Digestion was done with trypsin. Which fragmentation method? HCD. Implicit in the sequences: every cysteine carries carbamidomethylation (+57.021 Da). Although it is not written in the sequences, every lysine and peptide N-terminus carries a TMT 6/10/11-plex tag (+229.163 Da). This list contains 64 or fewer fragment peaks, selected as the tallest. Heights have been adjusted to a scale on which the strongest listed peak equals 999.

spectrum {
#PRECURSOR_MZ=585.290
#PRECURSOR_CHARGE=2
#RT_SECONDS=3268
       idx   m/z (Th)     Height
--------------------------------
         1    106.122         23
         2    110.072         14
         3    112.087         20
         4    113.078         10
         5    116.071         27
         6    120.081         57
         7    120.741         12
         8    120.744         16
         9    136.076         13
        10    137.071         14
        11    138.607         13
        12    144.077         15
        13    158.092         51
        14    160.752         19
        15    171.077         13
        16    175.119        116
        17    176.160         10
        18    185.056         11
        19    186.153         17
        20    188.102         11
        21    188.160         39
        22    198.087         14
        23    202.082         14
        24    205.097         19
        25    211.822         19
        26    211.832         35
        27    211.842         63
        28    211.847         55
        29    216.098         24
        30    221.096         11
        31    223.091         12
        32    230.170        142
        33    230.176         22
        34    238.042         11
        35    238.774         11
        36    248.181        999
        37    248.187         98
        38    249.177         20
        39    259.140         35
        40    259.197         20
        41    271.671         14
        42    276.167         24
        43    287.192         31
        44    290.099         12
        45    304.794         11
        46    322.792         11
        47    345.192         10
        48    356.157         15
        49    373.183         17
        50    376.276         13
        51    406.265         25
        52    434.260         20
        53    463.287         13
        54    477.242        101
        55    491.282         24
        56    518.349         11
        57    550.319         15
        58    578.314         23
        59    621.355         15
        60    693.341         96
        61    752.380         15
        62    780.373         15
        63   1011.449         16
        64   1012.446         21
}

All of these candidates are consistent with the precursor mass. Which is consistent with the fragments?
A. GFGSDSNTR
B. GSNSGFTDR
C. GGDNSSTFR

A: GFGSDSNTR.

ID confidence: 99%
Interpreted peaks:
112.087 → imm R-NH3
120.081 → imm F
158.092 → y1-NH3
175.119 → y1
230.170 → intact tag
259.140 → y2-NH3
259.197 → a1
276.167 → y2
287.192 → b1
290.099 → internal SDS
373.183 → y3-NH3
406.265 → a2
434.260 → b2
463.287 → a3
477.242 → y4
491.282 → b3
550.319 → a4
578.314 → b4
693.341 → b5
752.380 → a6
780.373 → b6